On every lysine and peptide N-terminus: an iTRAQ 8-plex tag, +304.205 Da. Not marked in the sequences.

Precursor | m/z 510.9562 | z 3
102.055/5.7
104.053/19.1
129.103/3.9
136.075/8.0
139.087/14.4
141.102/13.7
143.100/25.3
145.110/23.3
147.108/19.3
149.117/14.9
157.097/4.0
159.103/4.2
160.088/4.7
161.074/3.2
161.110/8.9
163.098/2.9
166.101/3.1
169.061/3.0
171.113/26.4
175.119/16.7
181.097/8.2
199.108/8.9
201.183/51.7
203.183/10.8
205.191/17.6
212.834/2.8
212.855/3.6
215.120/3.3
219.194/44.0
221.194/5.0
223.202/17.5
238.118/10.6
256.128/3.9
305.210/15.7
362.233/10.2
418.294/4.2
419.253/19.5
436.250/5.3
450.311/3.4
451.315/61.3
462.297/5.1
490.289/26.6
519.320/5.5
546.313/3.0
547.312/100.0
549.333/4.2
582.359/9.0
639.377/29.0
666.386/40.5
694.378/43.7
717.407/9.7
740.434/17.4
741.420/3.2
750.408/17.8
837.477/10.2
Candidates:
1) GGAGFPTGMK - 99%
Calculated monoisotopic mass: 1529.8486 Da
Error: -1.2 ppm
Share of listed intensity explained: 55%
Neutral mass: 1529.847 Da
Interpreted peaks: 451.32 -> y1 | 582.36 -> y2 | 639.38 -> y3 | 740.43 -> y4 | 837.48 -> y5 | 362.23 -> b1 | 419.25 -> b2 | 490.29 -> b3 | 547.31 -> b4 | 694.38 -> b5 | 462.30 -> a3 | 519.32 -> a4 | 666.39 -> a5 | 171.11 -> internal PT-CO | 181.10 -> internal PT-H2O | 199.11 -> internal PT | 238.12 -> internal PTG-H2O | 256.13 -> internal PTG | 104.05 -> Imm-M | 305.21 -> tag ion

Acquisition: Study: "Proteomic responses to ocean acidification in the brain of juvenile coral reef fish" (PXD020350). Taxon: Acanthochromis polyacanthus. Experimental condition: material: whole brain; time: juvenile, 5 weeks old; extract: protein, tryptic peptides, SCX fractionated; mixed channels: control and elevated CO2 (short-term, long-term, inter-generational) for sensitive and tolerant parental phenotypes. Proteolysis: trypsin. Tandem mass spectra were obtained on Q Exactive HF.